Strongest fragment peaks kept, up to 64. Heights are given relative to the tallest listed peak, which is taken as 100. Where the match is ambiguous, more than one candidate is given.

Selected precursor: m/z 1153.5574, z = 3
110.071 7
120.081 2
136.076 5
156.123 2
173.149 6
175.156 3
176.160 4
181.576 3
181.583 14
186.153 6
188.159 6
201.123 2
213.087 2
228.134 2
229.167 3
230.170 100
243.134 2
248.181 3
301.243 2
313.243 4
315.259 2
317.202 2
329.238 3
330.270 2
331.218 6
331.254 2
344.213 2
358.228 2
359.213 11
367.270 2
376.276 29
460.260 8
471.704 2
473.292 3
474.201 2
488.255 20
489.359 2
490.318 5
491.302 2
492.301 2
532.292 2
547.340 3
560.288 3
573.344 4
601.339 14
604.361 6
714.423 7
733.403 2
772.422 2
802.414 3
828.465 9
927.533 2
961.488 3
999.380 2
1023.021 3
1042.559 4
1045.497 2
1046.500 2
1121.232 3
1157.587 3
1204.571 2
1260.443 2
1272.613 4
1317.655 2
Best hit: (+229.16)-EELLNVDDDK(+229.16)MS(+79.97)VDINENNENNK(+229.16) (prob. 0.99)
Elemental formula: C132[13C]12H236N34[15N]3O56PS | Calculated monoisotopic mass: 3457.6529 Da | Precursor mass error: -0.7 ppm | Intensity explained: 65% | Backbone bonds with an ion: 16 of 22 | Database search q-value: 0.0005 | Protein: WD repeat-containing protein, putative (PF3D7_1004200, Q8IJZ5) | Neutral mass: 3457.650 Da
Peak identities:
| m/z | ion |
|---|---|
| 230.170 | intact tag |
| 331.218 | a1 |
| 359.213 | b1 |
| 376.276 | y1 |
| 460.260 | a2 |
| 473.292 | y2-NH3 |
| 488.255 | b2 |
| 490.318 | y2 |
| 573.344 | a3 |
| 601.339 | b3 |
| 604.361 | y3 |
| 714.423 | b4 |
| 733.403 | y4 |
| 828.465 | b5 |
| 927.533 | b6 |
| 961.488 | y6 |
| 1042.559 | b7 |
| 1157.587 | b8 |
| 1204.571 | y8 |
| 1272.613 | b9 |
| 1317.655 | y9 |

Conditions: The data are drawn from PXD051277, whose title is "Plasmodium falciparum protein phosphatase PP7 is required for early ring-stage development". Species: Plasmodium falciparum 3D7. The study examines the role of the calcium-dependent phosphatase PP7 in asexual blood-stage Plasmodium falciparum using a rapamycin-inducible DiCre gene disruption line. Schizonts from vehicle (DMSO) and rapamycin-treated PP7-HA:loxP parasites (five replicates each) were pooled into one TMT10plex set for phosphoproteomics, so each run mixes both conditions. Conditions of this sample: strain: 3D7 DiCre PP7-HA:loxP; material: schizonts (saponin-lysed parasite pellet); medium: RPMI 1640 with Albumax II in human erythrocytes; extract: SMOAC phosphopeptide enrichment, basic reversed-phase fractionation; tmt channels: vehicle (DMSO) vs rapamycin-induced PP7 disruption, 5 each; fraction: fraction 4. Proteolysis: trypsin. Fragment spectra were generated by HCD and measured on Orbitrap Eclipse.